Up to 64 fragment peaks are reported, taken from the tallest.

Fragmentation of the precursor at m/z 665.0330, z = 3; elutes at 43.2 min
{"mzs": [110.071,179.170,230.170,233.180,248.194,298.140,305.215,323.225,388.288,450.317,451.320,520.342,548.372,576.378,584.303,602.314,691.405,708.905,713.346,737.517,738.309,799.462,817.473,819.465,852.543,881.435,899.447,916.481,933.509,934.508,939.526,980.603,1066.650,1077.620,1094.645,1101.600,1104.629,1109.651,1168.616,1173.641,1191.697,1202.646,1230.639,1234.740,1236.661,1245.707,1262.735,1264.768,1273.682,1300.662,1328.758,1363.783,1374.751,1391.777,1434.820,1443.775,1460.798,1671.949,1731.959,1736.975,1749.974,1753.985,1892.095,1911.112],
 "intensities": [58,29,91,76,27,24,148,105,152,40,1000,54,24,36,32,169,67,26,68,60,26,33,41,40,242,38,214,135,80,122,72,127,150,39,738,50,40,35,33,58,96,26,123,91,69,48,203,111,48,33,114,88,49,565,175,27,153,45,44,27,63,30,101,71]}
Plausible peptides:
- [+304.2071]-K[+304.2071]DQNPAEC[+47.9847]K[+304.2071]: 90%
Precursor error: +0.2 ppm | Intensity explained: 60% | Measured neutral mass: 1992.077 Da
Fragment matches: 451.32 (y1); 602.31 (y2); 899.45 (y5); 737.52 (b1); 852.54 (b2); 980.60 (b3); 1094.65 (b4); 1191.70 (b5); 1262.74 (b6); 1391.78 (b7); 584.30 (y2-H2O); 713.35 (y3-H2O); 881.44 (y5-H2O); 1077.62 (b4-NH3); 1245.71 (b6-NH3); 1374.75 (b7-NH3); 1066.65 (a4); 1234.74 (a6); 1363.78 (a7); 298.14 (int. PAE); 305.22 (whole tag)

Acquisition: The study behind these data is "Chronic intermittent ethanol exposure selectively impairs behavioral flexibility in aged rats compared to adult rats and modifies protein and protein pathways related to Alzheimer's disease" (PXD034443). Taxonomy: Rattus norvegicus. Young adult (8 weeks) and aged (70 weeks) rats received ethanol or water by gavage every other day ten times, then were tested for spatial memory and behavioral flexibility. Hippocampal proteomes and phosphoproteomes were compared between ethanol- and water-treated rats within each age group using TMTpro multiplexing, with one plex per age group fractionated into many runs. The sample: material: hippocampus; time: young adult (8 weeks old at start); tmt mix: ethanol gavage and water gavage rats; fraction: 1. Peptides were generated by digestion with trypsin. Data acquired on Q Exactive HF.